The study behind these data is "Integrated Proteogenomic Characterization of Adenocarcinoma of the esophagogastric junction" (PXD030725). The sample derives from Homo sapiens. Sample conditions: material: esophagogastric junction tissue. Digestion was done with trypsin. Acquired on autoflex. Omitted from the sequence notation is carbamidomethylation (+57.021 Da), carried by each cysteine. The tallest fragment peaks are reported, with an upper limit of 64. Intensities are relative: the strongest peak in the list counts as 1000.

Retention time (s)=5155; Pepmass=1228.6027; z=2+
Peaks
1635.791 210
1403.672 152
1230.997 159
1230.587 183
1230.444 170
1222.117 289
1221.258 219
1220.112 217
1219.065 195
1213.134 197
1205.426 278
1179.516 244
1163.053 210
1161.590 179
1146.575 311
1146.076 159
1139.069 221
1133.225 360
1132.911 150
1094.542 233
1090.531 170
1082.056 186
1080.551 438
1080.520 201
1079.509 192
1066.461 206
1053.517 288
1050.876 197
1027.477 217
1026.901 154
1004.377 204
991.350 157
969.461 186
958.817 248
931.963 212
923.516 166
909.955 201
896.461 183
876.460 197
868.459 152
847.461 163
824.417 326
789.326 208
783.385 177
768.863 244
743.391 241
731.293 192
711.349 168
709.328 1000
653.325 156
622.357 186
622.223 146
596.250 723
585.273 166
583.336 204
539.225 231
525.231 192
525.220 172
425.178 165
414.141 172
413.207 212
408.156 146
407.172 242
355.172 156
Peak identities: 709.328 (y6); 596.250 (y5); 1080.551 (b20++); 1146.575 (b21++ isotope); 1053.517 (b9); 407.172 (y3-H2O); 539.225 (y4); 1220.112 (precursor-NH3++); 1163.053 (y21-H2O++); 1080.520 (y10 isotope); 1079.509 (y10); 425.178 (y3); 1146.076 (b21++); 1403.672 (y13); 408.156 (y3-NH3)
Possible peptides:
- LLEMNLMHAPQVADAILGNQMF | 90%
Mods: none; Theoretical neutral mass: 2455.2062 Da; Mass error: -6.2 ppm; Matched intensity: 32%; Protein: Clathrin heavy chain 1 (CLTC, Q00610); Residues: 584-605; Organism: Homo sapiens; Measured neutral mass: 2455.191 Da; Specificity: one end was not made by the enzyme; Order not shown by the fragments: L1-A9, P10-V12, A13-I16